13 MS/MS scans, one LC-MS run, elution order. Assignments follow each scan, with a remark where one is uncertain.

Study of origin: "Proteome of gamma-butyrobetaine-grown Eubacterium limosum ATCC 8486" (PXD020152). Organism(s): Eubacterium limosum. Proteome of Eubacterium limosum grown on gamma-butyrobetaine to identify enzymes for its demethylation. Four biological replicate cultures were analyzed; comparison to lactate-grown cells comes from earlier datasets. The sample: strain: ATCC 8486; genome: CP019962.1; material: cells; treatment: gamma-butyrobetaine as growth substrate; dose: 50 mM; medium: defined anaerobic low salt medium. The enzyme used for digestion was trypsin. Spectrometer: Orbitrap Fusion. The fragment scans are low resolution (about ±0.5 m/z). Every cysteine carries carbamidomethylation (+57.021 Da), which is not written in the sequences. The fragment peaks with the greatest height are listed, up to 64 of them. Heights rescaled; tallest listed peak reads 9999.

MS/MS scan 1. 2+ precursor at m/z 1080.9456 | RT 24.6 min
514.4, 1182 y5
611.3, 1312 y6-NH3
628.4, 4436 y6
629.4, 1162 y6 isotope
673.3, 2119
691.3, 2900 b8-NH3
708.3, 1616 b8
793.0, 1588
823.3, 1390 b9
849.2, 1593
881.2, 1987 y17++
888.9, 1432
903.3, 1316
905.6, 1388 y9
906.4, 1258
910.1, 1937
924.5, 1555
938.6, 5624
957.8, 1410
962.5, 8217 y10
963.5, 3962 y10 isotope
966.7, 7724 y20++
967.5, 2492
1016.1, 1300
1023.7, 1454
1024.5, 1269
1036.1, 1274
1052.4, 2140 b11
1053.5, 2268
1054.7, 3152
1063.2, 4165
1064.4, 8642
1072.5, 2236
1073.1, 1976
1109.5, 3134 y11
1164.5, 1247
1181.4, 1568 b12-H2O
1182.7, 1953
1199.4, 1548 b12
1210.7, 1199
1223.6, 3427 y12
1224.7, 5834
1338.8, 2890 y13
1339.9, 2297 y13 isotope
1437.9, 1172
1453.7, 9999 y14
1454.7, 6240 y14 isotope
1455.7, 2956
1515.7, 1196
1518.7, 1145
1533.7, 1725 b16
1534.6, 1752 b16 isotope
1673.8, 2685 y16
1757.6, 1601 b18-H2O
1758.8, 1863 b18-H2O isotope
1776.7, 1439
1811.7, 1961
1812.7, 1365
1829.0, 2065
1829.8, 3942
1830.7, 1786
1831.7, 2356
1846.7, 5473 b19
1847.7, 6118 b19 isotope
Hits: {"NDGGGSGYN(deam)DNFGGGYNQAPAK": 0.90, "NDGGGSGYNDN(deam)FGGGYNQAPAK": 0.10}
Elemental formula: C90H125N27O36
Monoisotopic mass: 2159.8781 Da
Intensity explained: 53%
Protein match: Single-stranded DNA-binding protein (ssb, A0AAC9W251)
Location: 105-126

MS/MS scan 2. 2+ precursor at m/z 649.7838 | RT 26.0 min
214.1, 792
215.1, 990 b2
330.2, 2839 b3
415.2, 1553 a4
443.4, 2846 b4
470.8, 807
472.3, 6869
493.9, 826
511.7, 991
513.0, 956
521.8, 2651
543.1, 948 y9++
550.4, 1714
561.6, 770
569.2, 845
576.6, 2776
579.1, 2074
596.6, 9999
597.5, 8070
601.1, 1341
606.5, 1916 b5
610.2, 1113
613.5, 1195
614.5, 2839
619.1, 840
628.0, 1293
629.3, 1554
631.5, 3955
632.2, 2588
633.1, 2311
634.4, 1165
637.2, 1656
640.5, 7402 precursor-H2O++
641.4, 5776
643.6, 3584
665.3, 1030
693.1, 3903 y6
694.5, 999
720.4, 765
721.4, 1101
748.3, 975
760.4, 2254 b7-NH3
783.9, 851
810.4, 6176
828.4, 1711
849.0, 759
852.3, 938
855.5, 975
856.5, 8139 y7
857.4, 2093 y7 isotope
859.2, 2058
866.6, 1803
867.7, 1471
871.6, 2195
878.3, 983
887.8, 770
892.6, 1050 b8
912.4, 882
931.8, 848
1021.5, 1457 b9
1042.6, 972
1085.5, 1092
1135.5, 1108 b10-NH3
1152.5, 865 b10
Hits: {"DVDIYGNN(deam)EMK": 0.75, "DVDIYGN(deam)NEMK": 0.20}
Protein match: Glutaredoxin (grxC, A0A6N3HK20)
Location: 31-41

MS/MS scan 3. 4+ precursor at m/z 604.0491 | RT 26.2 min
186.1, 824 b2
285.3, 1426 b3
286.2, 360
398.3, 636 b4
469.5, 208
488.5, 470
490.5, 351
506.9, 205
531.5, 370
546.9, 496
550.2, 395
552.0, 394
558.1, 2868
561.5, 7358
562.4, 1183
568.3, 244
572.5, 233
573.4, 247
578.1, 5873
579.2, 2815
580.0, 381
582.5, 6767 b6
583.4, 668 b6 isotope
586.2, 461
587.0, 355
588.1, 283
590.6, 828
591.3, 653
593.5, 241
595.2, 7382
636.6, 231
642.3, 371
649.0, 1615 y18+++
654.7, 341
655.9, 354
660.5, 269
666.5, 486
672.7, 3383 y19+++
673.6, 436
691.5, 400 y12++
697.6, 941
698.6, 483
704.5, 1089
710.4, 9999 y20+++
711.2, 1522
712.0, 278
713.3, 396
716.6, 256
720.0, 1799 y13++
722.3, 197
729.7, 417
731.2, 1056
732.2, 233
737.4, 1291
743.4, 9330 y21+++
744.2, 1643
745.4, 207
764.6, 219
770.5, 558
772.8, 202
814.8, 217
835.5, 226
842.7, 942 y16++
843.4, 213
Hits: {"GQVIALM(ox)GSTGNSTGPHSHFEIR via the M+1 peak": 0.99}
Elemental formula: C102H162N32O34S
Monoisotopic mass: 2411.1652 Da
Intensity explained: 44%

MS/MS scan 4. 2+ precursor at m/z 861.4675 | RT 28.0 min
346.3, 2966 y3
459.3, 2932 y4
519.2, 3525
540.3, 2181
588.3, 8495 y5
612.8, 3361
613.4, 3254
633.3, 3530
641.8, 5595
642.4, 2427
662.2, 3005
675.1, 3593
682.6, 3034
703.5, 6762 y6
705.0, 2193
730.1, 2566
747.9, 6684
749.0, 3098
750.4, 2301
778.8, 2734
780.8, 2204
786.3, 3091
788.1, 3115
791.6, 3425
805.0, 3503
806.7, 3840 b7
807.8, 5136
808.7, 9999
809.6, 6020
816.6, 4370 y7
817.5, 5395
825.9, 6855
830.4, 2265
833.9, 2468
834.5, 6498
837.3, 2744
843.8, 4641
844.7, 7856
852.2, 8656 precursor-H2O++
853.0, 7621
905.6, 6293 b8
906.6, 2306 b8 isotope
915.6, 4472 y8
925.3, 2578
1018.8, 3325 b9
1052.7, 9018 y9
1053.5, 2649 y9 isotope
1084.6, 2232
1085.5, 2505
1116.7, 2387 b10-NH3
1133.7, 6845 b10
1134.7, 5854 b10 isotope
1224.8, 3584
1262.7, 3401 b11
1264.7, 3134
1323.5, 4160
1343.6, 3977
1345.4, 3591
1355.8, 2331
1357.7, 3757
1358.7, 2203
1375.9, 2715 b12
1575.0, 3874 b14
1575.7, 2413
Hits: {"LLAENQHVLDELQAK via the M+1 peak": 0.99}
Elemental formula: C75H125N21O25
Monoisotopic mass: 1719.9155 Da
Intensity explained: 35%
Protein match: Peptidoglycan DD-metalloendopeptidase family protein (B2M23_18130, A0AAC9W4N0)
Location: 207-221

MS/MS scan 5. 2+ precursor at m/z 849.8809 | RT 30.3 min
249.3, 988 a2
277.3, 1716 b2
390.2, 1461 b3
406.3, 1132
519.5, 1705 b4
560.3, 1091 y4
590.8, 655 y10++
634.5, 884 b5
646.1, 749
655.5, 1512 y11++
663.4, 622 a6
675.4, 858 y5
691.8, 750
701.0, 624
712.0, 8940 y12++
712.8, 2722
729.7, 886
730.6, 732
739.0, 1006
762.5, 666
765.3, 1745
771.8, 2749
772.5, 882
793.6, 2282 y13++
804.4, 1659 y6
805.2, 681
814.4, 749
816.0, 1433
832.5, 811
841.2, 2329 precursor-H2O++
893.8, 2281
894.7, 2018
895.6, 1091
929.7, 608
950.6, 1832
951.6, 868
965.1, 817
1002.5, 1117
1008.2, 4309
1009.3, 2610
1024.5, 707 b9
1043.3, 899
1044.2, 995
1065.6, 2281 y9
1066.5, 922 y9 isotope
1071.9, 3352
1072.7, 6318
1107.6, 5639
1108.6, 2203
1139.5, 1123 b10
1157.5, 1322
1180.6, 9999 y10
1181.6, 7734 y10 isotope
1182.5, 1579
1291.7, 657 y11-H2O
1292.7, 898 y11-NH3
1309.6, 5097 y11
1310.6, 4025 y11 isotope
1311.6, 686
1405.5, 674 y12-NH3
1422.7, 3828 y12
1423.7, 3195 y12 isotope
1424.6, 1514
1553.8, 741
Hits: {"IYLEN(deam)GGFEDSYYK": 0.99}
Elemental formula: C79H107N15O27
Monoisotopic mass: 1697.7461 Da
Intensity explained: 53%

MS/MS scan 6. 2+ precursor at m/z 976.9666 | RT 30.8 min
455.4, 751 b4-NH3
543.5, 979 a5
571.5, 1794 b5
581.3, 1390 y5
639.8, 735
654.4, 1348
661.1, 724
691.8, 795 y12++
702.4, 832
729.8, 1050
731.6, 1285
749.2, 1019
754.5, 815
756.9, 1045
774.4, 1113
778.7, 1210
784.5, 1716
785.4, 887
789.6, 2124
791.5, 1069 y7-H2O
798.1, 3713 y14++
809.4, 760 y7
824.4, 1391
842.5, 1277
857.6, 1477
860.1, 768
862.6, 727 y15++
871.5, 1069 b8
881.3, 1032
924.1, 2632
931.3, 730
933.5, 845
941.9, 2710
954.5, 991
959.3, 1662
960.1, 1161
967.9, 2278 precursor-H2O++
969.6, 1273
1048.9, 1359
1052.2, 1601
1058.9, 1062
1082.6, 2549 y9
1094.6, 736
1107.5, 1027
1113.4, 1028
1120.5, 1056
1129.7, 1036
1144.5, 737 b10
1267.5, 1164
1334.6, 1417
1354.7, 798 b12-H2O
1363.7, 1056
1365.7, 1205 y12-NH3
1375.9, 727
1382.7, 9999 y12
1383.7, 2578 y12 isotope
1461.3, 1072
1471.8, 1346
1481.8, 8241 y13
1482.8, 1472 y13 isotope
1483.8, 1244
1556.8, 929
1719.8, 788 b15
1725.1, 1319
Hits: {"TQEIVN(deam)NACLEVEAFSK": 0.90, "TQEIVNN(deam)ACLEVEAFSK": 0.10}
Elemental formula: C83H133N21O31S
Monoisotopic mass: 1951.9197 Da
Intensity explained: 45%

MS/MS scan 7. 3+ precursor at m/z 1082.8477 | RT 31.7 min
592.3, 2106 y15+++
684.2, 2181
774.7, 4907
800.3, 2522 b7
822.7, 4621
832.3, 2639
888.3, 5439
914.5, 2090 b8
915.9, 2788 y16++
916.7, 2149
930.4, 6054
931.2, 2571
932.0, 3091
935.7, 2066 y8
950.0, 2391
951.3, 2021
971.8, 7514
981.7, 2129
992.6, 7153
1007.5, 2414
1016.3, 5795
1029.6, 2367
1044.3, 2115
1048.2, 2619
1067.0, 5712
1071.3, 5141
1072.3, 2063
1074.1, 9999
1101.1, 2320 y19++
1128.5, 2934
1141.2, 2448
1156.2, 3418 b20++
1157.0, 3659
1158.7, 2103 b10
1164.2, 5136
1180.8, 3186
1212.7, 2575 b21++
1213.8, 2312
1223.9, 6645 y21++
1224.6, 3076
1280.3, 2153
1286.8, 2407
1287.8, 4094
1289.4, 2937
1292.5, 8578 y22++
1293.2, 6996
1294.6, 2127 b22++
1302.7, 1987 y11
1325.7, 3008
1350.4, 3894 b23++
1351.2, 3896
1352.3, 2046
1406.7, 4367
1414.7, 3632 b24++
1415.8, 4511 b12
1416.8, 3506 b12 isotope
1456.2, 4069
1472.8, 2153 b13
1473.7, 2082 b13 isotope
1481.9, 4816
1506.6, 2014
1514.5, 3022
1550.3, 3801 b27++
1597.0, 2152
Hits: {"SLAYIDHNMLQEGPENMDDHIYIQTVAK via the M+1 peak": 0.98}
Elemental formula: C141H217N37O47S2
Monoisotopic mass: 3244.5169 Da
Intensity explained: 28%

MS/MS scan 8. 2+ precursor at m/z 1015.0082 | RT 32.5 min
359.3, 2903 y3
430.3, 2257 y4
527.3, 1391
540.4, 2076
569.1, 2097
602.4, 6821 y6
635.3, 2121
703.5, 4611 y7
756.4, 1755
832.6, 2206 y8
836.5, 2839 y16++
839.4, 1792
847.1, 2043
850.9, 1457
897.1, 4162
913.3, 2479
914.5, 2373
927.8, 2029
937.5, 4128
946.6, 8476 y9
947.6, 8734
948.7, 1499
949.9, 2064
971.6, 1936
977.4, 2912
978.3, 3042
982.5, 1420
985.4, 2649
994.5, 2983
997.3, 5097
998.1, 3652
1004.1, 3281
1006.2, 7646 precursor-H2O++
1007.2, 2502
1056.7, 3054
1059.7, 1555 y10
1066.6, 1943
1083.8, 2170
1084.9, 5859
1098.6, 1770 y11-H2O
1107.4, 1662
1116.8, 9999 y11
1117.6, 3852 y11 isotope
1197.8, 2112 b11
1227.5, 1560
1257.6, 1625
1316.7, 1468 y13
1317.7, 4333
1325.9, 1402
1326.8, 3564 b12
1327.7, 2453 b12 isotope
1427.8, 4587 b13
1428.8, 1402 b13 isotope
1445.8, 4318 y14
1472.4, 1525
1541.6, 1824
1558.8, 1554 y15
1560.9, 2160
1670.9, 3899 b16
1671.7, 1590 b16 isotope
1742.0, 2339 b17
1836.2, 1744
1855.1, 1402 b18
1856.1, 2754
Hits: {"EDLIIEAEGLNETN(deam)GAALR": 0.90}
Elemental formula: C85H141N23O34
Monoisotopic mass: 2028.0011 Da
Intensity explained: 45%

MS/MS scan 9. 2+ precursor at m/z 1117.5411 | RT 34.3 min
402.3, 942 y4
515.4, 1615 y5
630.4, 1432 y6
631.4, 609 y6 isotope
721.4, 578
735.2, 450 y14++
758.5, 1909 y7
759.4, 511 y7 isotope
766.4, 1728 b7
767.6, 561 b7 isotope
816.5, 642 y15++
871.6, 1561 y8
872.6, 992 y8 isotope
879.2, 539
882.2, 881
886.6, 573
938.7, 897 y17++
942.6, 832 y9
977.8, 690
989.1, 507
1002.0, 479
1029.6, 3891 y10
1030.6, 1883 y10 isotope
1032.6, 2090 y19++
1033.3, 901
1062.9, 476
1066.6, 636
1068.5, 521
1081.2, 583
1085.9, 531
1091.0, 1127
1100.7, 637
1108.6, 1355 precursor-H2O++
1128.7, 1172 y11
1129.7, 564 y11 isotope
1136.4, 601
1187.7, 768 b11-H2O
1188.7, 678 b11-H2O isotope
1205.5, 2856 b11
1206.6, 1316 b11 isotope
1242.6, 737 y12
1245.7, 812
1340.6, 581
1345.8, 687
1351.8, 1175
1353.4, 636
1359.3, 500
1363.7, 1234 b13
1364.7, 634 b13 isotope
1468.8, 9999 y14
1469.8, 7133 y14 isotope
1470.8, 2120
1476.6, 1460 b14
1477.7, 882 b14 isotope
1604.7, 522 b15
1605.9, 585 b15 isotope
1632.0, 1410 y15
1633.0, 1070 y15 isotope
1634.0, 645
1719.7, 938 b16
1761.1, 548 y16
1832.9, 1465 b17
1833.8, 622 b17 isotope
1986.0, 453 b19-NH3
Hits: {"VAGMN(deam)EYPENVSALQDLGIGR": 0.95}
Elemental formula: C95H152N26O34S
Monoisotopic mass: 2233.0685 Da
Intensity explained: 78%

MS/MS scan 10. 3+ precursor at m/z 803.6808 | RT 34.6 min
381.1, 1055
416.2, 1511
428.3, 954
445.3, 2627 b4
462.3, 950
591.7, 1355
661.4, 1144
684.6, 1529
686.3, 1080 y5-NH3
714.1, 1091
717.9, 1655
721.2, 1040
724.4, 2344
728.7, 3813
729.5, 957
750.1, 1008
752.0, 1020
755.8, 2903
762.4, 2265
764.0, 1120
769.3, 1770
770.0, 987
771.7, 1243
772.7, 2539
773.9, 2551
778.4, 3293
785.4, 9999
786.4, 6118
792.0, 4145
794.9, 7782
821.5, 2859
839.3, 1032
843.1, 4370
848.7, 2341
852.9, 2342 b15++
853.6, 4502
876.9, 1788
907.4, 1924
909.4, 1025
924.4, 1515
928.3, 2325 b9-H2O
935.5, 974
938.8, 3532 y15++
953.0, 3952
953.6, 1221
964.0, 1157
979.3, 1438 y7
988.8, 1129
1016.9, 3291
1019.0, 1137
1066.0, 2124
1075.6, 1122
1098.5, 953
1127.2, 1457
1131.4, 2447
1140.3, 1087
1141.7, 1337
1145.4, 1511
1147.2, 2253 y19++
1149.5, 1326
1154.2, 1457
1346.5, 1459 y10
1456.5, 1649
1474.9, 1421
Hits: {"NSWGSGWGNDGYFYLSYYDR via the M+2 peak": 0.30}

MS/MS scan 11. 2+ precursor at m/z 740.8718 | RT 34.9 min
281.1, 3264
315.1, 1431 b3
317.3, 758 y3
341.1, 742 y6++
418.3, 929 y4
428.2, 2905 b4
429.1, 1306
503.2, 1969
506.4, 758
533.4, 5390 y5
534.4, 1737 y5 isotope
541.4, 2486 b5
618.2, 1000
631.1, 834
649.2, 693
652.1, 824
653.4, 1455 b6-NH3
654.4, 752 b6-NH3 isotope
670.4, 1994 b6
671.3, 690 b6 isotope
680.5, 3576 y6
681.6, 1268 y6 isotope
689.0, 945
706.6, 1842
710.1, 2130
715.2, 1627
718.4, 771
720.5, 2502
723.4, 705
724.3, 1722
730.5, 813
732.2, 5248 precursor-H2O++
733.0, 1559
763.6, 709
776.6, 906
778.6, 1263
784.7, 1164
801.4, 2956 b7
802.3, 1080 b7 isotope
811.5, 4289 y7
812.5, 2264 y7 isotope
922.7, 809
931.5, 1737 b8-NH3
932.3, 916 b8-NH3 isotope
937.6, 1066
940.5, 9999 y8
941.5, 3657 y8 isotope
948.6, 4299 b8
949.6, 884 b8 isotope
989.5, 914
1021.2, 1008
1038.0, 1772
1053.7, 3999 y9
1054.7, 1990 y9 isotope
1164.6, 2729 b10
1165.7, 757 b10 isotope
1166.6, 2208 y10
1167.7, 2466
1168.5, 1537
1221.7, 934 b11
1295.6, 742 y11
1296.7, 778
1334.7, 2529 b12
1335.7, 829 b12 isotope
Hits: {"NAELLEMFN(deam)TGLK": 0.95}
Elemental formula: C65H105N15O22S
Monoisotopic mass: 1479.7279 Da
Intensity explained: 67%
Protein match: Glutamine ABC transporter substrate-binding protein (B2M23_07330, A0AAC9QTI4)
Location: 228-240

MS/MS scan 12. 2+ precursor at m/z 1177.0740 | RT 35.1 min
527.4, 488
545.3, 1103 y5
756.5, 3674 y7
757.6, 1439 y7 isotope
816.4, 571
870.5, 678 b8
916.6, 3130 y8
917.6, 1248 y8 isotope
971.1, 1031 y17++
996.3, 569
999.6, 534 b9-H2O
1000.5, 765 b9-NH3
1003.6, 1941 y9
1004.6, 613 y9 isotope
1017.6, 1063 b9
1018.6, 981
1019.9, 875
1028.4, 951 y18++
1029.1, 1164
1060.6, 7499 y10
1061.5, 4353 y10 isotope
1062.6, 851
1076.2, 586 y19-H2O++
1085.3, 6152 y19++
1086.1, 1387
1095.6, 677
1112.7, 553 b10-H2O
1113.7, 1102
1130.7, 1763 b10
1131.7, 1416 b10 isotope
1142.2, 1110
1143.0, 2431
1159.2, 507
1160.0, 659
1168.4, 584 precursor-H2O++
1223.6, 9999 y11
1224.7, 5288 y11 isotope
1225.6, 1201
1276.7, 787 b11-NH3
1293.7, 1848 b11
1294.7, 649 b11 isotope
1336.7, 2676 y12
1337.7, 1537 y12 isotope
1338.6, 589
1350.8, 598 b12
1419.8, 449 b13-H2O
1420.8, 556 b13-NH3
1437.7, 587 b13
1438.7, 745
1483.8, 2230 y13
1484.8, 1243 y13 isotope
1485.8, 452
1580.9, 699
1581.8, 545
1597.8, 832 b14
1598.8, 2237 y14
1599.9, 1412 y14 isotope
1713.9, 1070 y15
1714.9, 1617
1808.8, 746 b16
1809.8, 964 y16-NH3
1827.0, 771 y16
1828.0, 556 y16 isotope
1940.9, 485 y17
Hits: {"LAIN(deam)NLDDFIYGSCPNPVTTK": 0.70, "LAINN(deam)LDDFIYGSCPNPVTTK": 0.25}

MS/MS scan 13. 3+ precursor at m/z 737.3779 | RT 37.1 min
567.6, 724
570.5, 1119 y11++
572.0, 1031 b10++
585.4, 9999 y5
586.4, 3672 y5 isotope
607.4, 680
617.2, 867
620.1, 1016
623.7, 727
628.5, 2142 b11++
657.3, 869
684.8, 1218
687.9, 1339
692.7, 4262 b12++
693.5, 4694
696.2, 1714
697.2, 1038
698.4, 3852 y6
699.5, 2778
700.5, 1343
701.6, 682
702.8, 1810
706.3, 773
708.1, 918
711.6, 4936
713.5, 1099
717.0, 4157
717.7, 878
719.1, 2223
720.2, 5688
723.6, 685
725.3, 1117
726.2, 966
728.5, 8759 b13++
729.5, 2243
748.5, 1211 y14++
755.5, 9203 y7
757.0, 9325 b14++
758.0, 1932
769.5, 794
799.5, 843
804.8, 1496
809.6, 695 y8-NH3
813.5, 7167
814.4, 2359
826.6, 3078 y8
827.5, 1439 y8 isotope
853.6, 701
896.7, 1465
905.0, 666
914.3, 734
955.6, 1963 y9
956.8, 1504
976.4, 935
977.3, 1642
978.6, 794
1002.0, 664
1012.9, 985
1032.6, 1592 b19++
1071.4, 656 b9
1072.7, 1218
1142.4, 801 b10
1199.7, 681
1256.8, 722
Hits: {"DELNNENLEALEAGLPN(deam)LLK": 0.85}
Elemental formula: C95H156N24O36
Monoisotopic mass: 2209.1114 Da
Intensity explained: 47%